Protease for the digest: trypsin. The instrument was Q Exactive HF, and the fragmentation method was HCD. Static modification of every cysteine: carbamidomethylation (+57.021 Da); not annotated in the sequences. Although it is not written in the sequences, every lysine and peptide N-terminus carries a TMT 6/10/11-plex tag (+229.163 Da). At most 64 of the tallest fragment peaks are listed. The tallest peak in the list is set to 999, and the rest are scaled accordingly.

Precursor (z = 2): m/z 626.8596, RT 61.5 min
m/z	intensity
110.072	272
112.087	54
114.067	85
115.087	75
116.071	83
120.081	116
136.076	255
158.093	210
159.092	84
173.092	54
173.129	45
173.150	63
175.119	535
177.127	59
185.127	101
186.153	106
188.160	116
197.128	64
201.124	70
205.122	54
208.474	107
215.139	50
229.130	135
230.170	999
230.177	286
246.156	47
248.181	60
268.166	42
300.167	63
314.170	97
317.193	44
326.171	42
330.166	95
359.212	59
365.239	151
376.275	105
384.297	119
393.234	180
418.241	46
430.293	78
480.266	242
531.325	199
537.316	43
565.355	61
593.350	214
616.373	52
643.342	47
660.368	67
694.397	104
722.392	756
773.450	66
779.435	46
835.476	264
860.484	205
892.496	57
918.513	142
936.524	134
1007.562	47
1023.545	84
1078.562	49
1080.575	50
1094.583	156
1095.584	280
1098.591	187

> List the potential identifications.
{"YSLELTAAR": "99%"}

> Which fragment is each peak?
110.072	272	unknown
112.087	54	immonium R-NH3
114.067	85	unknown
115.087	75	unknown
116.071	83	unknown
120.081	116	unknown
136.076	255	immonium Y
158.093	210	y1-NH3
159.092	84	unknown
173.092	54	internal-TA
173.129	45	internal-SL-CO
173.150	63	unknown
175.119	535	y1
177.127	59	unknown
185.127	101	unknown
186.153	106	unknown
188.160	116	unknown
197.128	64	internal-LT-H2O
201.124	70	internal-SL
205.122	54	unknown
208.474	107	unknown
215.139	50	internal-LT
229.130	135	y2-NH3
230.170	999	cleaved tag
230.177	286	unknown
246.156	47	y2
248.181	60	unknown
268.166	42	unknown
300.167	63	y3-NH3
314.170	97	unknown
317.193	44	y3
326.171	42	unknown
330.166	95	internal-SLE
359.212	59	unknown
365.239	151	a1
376.275	105	unknown
384.297	119	unknown
393.234	180	b1
418.241	46	y4
430.293	78	unknown
480.266	242	b2
531.325	199	y5
537.316	43	unknown
565.355	61	a3
593.350	214	b3
616.373	52	unknown
643.342	47	y6-NH3
660.368	67	y6
694.397	104	a4
722.392	756	b4
773.450	66	y7
779.435	46	unknown
835.476	264	b5
860.484	205	y8
892.496	57	unknown
918.513	142	b6-H2O
936.524	134	b6
1007.562	47	b7
1023.545	84	unknown
1078.562	49	unknown
1080.575	50	unknown
1094.583	156	unknown
1095.584	280	unknown
1098.591	187	unknown